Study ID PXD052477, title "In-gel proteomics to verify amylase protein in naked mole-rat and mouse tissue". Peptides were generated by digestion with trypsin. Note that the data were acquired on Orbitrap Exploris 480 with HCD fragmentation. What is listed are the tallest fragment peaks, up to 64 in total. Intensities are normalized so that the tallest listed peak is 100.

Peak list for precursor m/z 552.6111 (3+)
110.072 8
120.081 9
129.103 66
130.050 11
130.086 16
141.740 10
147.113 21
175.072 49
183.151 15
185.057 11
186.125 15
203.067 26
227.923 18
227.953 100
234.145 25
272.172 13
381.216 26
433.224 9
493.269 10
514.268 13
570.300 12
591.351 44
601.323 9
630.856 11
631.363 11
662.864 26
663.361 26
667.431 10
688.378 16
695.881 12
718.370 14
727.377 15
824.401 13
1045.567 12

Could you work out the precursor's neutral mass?
M = (m/z − 1.00728) × 3 = 1654.811 Da.

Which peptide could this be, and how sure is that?
DSEGKLM(+15.99)C(+57.02)KPIFSK (prob. 0.99)

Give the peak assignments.
y1 147.11
y2 234.15
y3 381.22
y5 591.35
y9++ 570.30
y11++ 662.86
y12++ 727.38
y13+++ 514.27
b2 203.07
y1-H2O 129.10
y1-NH3 130.09
y12-H2O++ 718.37
b2-H2O 185.06
a2 175.07
internal-GK 186.13
Imm-F 120.08
y11++ isotope 663.36